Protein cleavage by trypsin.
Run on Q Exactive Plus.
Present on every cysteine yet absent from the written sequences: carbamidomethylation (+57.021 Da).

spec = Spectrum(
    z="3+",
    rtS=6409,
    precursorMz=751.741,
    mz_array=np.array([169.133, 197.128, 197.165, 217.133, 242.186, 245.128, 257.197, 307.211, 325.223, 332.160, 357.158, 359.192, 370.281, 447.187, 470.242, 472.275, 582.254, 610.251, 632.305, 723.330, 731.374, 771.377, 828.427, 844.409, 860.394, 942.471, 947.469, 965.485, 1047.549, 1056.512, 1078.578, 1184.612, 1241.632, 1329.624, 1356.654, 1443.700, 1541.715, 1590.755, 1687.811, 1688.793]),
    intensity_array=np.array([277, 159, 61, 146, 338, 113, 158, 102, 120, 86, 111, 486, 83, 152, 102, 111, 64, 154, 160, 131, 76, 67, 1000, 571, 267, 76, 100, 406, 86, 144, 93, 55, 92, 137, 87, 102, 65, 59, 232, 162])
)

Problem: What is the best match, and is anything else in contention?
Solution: LKKPVPFSDYIHPVCLPDK
Reliability: 99%
Other contenders: none found

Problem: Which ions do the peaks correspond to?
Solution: 828.427 -> y7+; 844.409 -> y14++; 359.192 -> y3+; 965.485 -> y8+; 242.186 -> b2+; 169.133 -> int. PV-CO; 1687.811 -> y14+; 632.305 -> y5+; 197.128 -> int. PV; 257.197 -> int. KK; 610.251 -> int. PFSDY; 447.187 -> int. PFSD; 217.133 -> int. PF-CO; 723.330 -> int. PFSDYI; 325.223 -> int. KPV; 245.128 -> int. PF; 472.275 -> y4+; 357.158 -> int. PVC; 1443.700 -> y12+; 470.242 -> int. PVCL; 947.469 -> y8-H2O+; 1078.578 -> y9+; 1241.632 -> y10+; 1356.654 -> y11+; 332.160 -> int. PFS; 370.281 -> b3+; 942.471 -> y16++; 731.374 -> y6+; 1590.755 -> y13+

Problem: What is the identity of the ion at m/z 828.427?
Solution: For m/z 828.427, the assignment is y7+: the last 7 residues (PVCLPDK), charge 1+.

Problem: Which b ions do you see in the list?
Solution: b2 and b3.

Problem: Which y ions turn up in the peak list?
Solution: y3, y4, y5, y6, y7, y8, y9, y10, y11, y12, y13, y14 and y16.

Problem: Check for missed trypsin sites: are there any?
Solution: 1 skipped, after K2.